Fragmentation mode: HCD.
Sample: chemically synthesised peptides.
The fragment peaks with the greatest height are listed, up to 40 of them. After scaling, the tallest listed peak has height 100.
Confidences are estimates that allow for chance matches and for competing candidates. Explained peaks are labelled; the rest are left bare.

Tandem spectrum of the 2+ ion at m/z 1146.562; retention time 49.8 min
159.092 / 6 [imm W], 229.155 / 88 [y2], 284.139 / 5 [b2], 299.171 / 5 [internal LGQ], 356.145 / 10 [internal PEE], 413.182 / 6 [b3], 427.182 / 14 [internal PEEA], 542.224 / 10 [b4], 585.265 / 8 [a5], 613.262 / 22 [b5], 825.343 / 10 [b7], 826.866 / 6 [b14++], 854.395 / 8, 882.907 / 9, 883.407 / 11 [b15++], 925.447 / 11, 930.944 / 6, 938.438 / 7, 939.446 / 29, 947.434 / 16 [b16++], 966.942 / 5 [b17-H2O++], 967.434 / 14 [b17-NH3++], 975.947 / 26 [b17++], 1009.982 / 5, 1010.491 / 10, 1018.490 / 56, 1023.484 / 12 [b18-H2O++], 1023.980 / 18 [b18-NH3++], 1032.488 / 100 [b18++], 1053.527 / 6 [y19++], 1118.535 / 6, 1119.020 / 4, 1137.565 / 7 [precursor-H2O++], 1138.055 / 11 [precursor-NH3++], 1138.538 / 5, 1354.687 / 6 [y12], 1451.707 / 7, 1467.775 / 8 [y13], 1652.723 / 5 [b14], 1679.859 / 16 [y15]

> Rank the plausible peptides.
WPEEAPDLGQREEDLQGLPL
How sure: confident, 99%
Other possibilities: none